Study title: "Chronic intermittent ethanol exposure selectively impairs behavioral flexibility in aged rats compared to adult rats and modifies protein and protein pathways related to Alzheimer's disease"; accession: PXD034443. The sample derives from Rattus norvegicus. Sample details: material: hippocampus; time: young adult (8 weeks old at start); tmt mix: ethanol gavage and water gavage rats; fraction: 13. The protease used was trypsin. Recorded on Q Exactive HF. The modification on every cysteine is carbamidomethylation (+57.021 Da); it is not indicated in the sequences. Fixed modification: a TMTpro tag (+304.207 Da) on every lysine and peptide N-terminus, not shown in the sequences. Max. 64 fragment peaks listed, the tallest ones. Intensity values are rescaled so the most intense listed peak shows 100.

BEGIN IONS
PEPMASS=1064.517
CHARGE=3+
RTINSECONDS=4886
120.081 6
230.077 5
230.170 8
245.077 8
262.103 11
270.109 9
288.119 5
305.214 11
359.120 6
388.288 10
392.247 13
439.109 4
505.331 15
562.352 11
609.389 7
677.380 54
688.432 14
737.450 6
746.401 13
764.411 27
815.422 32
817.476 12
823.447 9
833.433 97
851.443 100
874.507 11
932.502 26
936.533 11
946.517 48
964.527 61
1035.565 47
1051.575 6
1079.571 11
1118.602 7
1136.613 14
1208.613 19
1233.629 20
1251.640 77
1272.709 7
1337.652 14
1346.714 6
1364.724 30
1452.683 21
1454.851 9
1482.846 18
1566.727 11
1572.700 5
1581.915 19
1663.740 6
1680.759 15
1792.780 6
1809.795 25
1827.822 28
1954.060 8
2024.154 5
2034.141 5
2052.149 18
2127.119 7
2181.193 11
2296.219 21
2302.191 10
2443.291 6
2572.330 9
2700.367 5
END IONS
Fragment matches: 120.081 (Imm-F), 230.077 (internal-DN), 245.077 (y_2-NH3), 262.103 (y_2), 270.109 (internal-ATD-H2O), 288.119 (internal-ATD), 305.214 (intact tag), 359.120 (y_3-NH3), 392.247 (b_1), 505.331 (b_2), 562.352 (b_3), 677.380 (b_4), 688.432 (internal-PSAK), 746.401 (b_5-H2O), 764.411 (b_5), 817.476 (internal-PSAKE), 823.447 (a_6), 833.433 (b_6-H2O), 851.443 (b_6), 932.502 (internal-PSAKED), 936.533 (a_7), 946.517 (b_7-H2O), 964.527 (b_7), 1035.565 (b_8), 1118.602 (b_9-H2O), 1136.613 (b_9), 1233.629 (b_10-H2O), 1251.640 (b_10), 1346.714 (b_11-H2O), 1364.724 (b_11), 1572.700 (y_10), 1809.795 (y_13-H2O), 1827.822 (y_13), 2024.154 (a_15), 2034.141 (b_15-H2O), 2052.149 (b_15), 2181.193 (b_16), 2296.219 (b_17), 2443.291 (b_18), 2572.330 (b_19)
Proposed peptide: SLGDSSLATDLPSAKEDFEEDNNE (0.99)
Mods: only the fixed ones; Molecular formula: C122[13C]14H213N29[15N]4O54; Explained intensity: 77%; Bond coverage: 18 of 23; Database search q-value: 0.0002; Protein: Ankyrin 2 (Ank2, A0A0G2KAS9); Residues: 3990-4013; Taxon: Rattus norvegicus; Neutral mass: 3190.529 Da; Residues whose order the peaks leave open: P12-A14, E20-N22, N23-E24